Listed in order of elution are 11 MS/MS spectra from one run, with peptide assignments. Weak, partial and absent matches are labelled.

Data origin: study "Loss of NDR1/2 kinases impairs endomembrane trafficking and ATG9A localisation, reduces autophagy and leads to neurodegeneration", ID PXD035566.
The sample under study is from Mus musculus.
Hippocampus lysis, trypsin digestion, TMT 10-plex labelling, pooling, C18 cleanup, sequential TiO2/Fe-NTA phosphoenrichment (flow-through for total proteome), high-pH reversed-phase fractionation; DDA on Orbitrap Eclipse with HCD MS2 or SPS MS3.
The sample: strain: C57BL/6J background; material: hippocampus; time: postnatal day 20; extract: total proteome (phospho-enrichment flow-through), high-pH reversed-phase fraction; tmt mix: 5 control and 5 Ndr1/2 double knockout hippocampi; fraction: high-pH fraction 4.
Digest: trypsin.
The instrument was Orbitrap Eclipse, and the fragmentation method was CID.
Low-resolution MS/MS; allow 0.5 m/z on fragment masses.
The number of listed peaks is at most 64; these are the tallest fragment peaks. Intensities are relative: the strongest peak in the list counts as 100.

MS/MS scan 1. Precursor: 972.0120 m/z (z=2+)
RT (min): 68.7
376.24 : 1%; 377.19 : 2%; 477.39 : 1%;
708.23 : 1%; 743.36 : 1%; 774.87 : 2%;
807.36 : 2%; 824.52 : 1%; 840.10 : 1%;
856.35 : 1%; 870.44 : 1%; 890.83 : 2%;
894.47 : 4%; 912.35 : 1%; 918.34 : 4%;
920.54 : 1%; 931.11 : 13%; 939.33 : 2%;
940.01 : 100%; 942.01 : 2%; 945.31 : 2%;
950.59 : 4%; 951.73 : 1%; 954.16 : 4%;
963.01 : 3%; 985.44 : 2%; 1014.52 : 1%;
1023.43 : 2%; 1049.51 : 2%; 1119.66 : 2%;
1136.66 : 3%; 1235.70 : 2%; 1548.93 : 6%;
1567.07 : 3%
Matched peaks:
376.24,y1 +K(+229.16)
894.47,y6
1023.43,y7 +E
377.19,b1 +(+229.16)-M(+15.99)
1049.51,b6
1548.93,y11-H2O
963.01,parent-H2O++
Leading candidate: (+229.16)-M(+15.99)W(+15.99)EVLESTTQTK(+229.16)
Chance of being right: 40%

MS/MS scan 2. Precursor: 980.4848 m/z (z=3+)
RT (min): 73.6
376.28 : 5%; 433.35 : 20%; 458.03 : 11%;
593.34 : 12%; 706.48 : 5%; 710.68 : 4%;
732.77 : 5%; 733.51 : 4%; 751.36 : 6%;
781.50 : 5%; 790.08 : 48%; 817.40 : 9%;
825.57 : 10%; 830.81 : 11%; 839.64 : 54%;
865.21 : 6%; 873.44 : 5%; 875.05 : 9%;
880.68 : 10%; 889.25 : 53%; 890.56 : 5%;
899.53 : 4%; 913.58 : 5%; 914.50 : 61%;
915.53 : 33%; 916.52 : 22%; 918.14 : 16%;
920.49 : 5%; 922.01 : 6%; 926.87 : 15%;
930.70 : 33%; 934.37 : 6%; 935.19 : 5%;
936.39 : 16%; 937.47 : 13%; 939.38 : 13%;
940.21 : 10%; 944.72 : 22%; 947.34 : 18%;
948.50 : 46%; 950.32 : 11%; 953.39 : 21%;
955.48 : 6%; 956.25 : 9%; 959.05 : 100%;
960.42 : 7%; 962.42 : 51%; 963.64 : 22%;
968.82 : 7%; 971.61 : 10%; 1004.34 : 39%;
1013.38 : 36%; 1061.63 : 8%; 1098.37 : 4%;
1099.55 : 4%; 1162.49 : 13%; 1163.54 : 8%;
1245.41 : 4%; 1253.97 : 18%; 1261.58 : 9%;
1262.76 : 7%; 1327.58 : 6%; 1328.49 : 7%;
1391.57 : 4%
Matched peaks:
376.28,y1 +K(+229.16)
433.35,y2 +G
817.40,y6
914.50,y7 +P
458.03,y7++
1162.49,y9 +TM(+15.99)
1261.58,y10 +V
1098.37,b9
1327.58,b11 +ND
732.77,b12++ +H
790.08,b13++ +N
839.64,b14++ +V
889.25,b15++ +V
939.38,b16++ +T
1013.38,b17++ +M(+15.99)
936.39,b7-H2O
930.70,b16-H2O++
1061.63,y8 or b18++
915.53,y7 13C
1163.54,y9 13C
Leading candidate: (+229.16)-ANATGYFSGNDHNVVTM(+15.99)PPTADGK(+229.16) via the M+1 peak
Chance of being right: 95%

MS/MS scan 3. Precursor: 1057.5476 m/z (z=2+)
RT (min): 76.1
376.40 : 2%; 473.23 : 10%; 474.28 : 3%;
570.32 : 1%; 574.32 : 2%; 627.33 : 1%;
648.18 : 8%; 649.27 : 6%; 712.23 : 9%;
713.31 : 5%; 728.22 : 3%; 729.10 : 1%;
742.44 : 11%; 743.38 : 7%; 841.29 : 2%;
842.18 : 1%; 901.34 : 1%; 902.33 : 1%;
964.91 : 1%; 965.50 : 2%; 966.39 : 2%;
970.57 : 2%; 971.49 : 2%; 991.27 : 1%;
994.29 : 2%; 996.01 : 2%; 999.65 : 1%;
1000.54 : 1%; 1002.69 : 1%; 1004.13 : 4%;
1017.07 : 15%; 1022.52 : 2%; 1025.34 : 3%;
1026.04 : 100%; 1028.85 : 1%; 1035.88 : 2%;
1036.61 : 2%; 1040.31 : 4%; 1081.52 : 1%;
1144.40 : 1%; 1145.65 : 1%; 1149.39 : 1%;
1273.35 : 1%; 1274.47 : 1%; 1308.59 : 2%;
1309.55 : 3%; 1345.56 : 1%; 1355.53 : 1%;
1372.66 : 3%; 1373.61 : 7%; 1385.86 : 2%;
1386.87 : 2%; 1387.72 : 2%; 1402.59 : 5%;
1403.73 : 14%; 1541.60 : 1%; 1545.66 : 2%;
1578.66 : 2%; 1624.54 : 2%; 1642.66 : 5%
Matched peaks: nothing assigned
Leading candidate: none found

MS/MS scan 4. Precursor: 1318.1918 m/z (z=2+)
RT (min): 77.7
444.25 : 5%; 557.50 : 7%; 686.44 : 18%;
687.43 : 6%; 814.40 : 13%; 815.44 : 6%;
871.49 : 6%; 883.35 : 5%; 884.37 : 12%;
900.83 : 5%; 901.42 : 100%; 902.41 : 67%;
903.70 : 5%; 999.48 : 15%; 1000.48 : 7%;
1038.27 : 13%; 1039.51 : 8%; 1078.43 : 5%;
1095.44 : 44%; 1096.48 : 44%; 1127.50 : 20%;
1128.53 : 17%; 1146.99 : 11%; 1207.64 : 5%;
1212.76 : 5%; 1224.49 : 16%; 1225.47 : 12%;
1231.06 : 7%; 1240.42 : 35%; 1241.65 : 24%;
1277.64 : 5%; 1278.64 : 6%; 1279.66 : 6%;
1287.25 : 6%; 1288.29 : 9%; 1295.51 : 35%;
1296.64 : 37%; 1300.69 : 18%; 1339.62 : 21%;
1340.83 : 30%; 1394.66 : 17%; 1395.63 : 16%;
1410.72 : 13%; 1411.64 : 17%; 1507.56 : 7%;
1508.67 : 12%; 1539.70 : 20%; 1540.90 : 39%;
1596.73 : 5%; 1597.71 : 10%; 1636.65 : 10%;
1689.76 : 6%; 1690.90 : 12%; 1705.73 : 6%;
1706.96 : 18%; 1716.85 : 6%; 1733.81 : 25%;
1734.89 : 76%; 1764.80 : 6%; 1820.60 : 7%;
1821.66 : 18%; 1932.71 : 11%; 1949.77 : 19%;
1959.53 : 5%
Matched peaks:
901.42,y9
1095.44,y11 +GH
1224.49,y12 +E
1295.51,y13 +A
1394.66,y14 +V
1507.56,y15 +L
1636.65,y16 +Q(+0.98)
1764.80,y17 +Q
1949.77,y19 +QG
1096.48,y21++ +LE
1146.99,y22++ +T
444.25,b2 +(+229.16)-LT
557.50,b3 +L
686.44,b4 +E
814.40,b5 +Q
871.49,b6 +G
999.48,b7 +Q
1128.53,b8 +Q(+0.98)
1241.65,b9 +L
1340.83,b10 +V
1411.64,b11 +A
1540.90,b12 +E
1597.71,b13 +G
1734.89,b14 +H
1231.06,b22++
883.35,y9-H2O
884.37,y9-NH3
1078.43,y11-NH3
1277.64,y13-H2O
1278.64,y13-NH3
1716.85,b14-H2O
687.43,b4 13C
815.44,b5 13C
902.41,y9 13C
1000.48,b7 13C
1225.47,y12 13C
1279.66,y13-NH3 13C
1395.63,y14 13C
Leading candidate: (+229.16)-LTLEQGQQ(+0.98)LVAEGHPGANQASTR
Chance of being right: 40%
Could also be: (+229.16)-LTLEQGQQLVAEGHPGANQASTR via the M+1 peak, 30%; (+229.16)-LTLEQGQ(+0.98)QLVAEGHPGANQASTR, 5%; (+229.16)-LTLEQGQQLVAEGHPGAN(+0.98)QASTR, 5%

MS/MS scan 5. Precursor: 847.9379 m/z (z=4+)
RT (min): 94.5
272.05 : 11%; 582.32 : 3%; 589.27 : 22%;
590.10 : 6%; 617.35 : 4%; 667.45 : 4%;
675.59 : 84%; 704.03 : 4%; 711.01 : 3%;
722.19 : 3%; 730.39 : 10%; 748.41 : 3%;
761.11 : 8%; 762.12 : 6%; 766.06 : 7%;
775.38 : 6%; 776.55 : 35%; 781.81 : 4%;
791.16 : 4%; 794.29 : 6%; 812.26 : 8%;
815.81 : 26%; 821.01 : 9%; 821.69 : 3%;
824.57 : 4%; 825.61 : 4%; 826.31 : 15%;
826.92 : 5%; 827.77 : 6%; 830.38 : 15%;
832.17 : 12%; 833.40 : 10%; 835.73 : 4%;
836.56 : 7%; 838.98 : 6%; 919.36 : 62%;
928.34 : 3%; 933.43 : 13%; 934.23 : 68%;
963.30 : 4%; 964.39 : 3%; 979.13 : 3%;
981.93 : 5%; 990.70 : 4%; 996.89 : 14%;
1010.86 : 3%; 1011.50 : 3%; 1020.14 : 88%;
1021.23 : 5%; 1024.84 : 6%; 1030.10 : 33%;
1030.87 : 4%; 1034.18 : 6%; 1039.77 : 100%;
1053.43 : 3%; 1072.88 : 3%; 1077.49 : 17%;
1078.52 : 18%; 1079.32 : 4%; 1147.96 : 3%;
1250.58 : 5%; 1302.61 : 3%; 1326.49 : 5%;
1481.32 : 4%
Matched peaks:
272.05,y2 +PR
589.27,y5 +STE
832.17,y7 +QD
675.59,y11++
776.55,y13++ +SD
1030.10,y29+++
582.32,b4
667.45,b12++
711.01,b13++ +S
775.38,b14++ +E
826.31,b15++ +T
919.36,b17++ +AD
1020.14,b19++ +SD
934.23,b25+++
996.89,b27+++ +ST
1039.77,b28+++ +E
590.10,y5 13C
Leading candidate: (+229.16)-APAIRPGGTLGLSETADSDTRLFQDSTEPR via the M+1 peak
Chance of being right: 98%

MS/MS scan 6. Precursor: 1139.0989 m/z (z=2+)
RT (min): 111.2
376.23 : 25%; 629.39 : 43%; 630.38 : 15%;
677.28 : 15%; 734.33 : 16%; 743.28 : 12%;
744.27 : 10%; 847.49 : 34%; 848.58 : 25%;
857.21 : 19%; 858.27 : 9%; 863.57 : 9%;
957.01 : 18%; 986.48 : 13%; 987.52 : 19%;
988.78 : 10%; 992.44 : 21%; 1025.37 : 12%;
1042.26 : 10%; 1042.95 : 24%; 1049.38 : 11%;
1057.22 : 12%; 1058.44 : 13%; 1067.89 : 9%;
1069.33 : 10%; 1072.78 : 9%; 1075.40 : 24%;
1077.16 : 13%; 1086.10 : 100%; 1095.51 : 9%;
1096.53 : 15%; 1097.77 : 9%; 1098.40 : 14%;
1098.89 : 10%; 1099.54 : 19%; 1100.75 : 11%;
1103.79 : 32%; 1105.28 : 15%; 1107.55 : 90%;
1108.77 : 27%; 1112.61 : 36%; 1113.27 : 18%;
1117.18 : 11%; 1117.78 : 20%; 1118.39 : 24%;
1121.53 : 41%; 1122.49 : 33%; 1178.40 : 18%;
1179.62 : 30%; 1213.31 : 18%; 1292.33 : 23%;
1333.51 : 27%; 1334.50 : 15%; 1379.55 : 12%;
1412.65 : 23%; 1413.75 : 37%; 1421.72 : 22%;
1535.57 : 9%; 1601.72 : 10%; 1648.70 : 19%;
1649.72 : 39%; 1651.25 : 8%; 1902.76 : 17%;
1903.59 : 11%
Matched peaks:
376.23,y1 +K(+229.16)
629.39,y4 +PGV
743.28,y5 +N
986.48,y7 +EN
1099.54,y8 +I
677.28,b4
734.33,b5 +G
847.49,b6 +L
1049.38,b7 +W(+15.99)
1178.40,b8 +E
1648.70,b12
1412.65,y10-H2O
1413.75,y10-NH3
630.38,y4 13C
Leading candidate: (+229.16)-GFNEGLW(+15.99)EIENNPGVK(+229.16)
Chance of being right: 75%

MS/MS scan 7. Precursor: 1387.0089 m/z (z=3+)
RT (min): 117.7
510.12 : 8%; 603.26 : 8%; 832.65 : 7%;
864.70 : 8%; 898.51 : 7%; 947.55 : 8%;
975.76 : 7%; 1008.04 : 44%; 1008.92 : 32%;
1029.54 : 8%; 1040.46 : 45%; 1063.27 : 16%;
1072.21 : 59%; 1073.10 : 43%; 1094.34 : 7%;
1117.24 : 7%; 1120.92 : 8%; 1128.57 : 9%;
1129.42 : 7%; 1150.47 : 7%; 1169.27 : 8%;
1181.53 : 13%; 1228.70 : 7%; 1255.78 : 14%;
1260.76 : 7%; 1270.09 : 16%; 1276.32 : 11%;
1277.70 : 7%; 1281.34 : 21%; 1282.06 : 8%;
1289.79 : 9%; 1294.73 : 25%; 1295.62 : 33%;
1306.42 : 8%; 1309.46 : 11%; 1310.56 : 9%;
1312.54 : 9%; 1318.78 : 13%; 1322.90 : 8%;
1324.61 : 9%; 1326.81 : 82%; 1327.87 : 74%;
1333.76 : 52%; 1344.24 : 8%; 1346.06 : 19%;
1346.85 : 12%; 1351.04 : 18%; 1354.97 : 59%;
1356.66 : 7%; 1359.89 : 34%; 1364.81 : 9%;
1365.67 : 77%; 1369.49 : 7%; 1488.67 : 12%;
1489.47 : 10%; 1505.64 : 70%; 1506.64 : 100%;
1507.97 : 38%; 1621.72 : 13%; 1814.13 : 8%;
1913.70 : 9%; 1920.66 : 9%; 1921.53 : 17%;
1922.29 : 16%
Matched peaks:
603.26,y6
947.55,y9 +SQE
1094.34,y10 +F
1181.53,y11 +S
1309.46,y12 +Q
1505.64,y14 +PV
1008.04,y19++
1621.72,y31++
1281.34,y37+++
1029.54,b8
1128.57,b9 +V
1072.21,b19++
1120.92,b20++ +P
1169.27,b21++ +P
1326.81,b24++ +SLD
898.51,b7-H2O
1356.66,b11-H2O
1488.67,b27++ or y14-NH3
1129.42,b9 13C
1310.56,y12 13C
Leading candidate: (+229.16)-SPPNAGYLVM(+15.99)VSHGASAEEPPSLDPVQSFSQEAVNSGR via the M+2 peak
Chance of being right: 75%
Could also be: (+229.16)-SPPNAGYLVMVSH(+15.99)GASAEEPPSLDPVQSFSQEAVNSGR via the M+2 peak, 10%

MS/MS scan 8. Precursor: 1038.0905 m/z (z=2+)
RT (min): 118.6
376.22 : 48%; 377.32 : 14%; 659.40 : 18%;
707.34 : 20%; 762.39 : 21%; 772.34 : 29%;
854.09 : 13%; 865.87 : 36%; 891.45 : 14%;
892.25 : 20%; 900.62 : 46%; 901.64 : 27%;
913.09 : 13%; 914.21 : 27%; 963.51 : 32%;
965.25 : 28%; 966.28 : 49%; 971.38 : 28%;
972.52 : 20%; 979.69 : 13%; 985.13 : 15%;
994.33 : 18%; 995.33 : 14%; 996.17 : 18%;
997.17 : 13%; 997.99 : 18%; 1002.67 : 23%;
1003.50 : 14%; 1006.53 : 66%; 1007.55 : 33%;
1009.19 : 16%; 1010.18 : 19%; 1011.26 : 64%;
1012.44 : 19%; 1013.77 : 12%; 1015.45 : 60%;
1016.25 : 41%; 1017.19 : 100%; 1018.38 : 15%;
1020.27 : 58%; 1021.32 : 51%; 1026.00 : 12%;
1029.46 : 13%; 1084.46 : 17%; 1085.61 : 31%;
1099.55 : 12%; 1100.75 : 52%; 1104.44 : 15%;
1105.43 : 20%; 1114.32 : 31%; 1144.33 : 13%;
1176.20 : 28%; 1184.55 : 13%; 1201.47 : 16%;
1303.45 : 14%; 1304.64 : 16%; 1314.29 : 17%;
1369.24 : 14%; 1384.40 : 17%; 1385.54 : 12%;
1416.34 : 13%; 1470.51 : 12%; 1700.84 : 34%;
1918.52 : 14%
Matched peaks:
376.22,y1 +K(+229.16)
762.39,y5
891.45,y6 +E
1104.44,y9 +AAA
1303.45,y11 +QA
659.40,b4
772.34,b5 +L
900.62,b6 +Q
971.38,b7 +A
1184.55,b10 +AAA
377.32,y1 13C
901.64,b6 13C
972.52,b7 13C
Leading candidate: (+229.16)-STQLLQAAAAEASLN(+0.98)K(+229.16)
Chance of being right: 95%

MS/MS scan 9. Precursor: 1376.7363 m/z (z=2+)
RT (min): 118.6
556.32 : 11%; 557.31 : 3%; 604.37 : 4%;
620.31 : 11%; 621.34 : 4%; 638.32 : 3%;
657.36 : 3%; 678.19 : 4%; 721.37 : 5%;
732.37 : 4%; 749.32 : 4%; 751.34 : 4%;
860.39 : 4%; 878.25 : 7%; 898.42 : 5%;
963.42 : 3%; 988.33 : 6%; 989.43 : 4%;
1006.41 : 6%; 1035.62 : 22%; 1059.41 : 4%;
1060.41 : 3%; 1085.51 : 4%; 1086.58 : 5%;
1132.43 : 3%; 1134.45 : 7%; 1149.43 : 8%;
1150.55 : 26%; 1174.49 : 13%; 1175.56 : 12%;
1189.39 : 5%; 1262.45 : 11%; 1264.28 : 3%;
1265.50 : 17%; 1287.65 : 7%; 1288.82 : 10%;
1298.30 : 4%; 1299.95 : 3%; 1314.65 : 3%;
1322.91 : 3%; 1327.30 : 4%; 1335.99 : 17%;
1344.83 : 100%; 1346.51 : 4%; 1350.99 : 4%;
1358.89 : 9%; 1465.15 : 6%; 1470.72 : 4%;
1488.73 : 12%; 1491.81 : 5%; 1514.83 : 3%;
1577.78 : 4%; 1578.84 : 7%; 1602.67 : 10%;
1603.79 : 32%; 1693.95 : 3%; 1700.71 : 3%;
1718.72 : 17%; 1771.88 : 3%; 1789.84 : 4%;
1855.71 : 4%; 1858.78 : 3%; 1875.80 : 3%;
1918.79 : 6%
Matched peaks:
620.31,y3 +PM(+15.99)K(+229.16)
721.37,y4 +T
963.42,y6 +EL
1149.43,y8 +SV
1577.78,y12
604.37,b3 +(+229.16)-QFV
732.37,b4 +Q
860.39,b5 +Q
988.33,b6 +Q
1059.41,b7 +A
1174.49,b8 +D
1287.65,b9 +L
1602.67,b12 +SID
1132.43,y8-NH3
1470.72,b11-NH3
1771.88,b14-NH3
621.34,y3 13C
989.43,b6 13C
1175.56,b8 13C
Leading candidate: (+229.16)-QFVQQQADLSIDSVELTPM(+15.99)K(+229.16) via the M+1 peak
Chance of being right: 85%
Could also be: (+229.16)-QFVQQQADLSIDSVELTP(+15.99)MK(+229.16) via the M+1 peak, 10%

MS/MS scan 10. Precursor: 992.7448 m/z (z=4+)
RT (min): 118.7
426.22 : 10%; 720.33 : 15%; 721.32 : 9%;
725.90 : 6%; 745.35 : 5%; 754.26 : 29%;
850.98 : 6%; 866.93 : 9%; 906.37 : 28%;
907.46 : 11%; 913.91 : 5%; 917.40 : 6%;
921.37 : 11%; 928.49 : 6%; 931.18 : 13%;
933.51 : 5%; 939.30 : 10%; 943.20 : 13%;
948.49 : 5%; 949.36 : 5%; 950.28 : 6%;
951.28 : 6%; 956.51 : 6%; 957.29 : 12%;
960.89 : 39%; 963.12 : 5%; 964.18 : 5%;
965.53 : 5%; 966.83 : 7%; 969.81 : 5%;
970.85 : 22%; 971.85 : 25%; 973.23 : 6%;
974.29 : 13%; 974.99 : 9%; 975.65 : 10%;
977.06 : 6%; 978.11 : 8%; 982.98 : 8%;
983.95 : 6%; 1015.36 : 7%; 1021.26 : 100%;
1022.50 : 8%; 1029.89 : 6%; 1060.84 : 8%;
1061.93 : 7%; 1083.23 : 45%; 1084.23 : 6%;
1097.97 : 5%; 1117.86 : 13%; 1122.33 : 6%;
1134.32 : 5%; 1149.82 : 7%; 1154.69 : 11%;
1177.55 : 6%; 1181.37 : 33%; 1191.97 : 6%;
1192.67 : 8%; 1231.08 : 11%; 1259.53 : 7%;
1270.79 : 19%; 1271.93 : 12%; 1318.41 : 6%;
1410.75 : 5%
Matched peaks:
426.22,y4
866.93,y16++
1083.23,y29+++
720.33,b4
906.37,b6 +AD
1021.26,b7 +D
1177.55,b8 +R
725.90,b11++ +SGE
850.98,b13++ +YS
931.18,b14++ +C(+57.02)
1060.84,b16++ +IF
1117.86,b17++ +L
1231.08,b19++ +PE
957.29,b23+++
1181.37,b29+++
721.32,b4 13C
907.46,b6 13C
Leading candidate: (+229.16)-YIVDADDRSGEYSC(+57.02)IFLPEPVGRSEINVEGPPR via the M+2 peak
Chance of being right: 90%

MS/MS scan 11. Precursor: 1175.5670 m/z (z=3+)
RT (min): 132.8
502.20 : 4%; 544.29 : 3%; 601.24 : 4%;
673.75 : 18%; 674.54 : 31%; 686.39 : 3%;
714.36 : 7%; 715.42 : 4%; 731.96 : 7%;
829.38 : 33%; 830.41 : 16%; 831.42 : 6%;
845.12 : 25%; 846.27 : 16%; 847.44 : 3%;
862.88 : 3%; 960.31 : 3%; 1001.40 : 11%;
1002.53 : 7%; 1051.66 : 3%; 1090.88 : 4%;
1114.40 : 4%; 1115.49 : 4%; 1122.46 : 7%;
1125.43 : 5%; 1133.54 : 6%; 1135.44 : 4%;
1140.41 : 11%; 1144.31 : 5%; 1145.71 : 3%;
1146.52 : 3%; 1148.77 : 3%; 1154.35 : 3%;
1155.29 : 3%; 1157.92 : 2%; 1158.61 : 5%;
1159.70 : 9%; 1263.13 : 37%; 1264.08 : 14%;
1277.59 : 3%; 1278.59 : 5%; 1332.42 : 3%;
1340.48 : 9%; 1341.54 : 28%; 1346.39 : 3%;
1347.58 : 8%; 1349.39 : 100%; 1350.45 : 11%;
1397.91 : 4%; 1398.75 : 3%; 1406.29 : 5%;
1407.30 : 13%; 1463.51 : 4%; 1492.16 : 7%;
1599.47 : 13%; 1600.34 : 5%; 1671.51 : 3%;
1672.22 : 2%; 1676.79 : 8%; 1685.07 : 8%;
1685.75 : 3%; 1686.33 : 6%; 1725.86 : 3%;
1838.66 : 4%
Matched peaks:
845.12,y6
960.31,y7 +D
1346.39,y10 +TRE
673.75,y10++
1406.29,y23++
544.29,b3 +(+229.16)-VSQ
601.24,b4 +G
714.36,b5 +L
829.38,b6 +N(+0.98)
1001.40,b8 +GD
1114.40,b9 +L
1277.59,b10 +Y
862.88,b14++
1140.41,b19++
1340.48,b22++ +RED
686.39,a5
715.42,b5 13C
830.41,b6 13C
846.27,y6 13C
1002.53,b8 13C
Leading candidate: (+229.16)-VSQGLN(+0.98)GDLYFSNVLPEDTREDYIC(+57.02)YAR
Chance of being right: 80%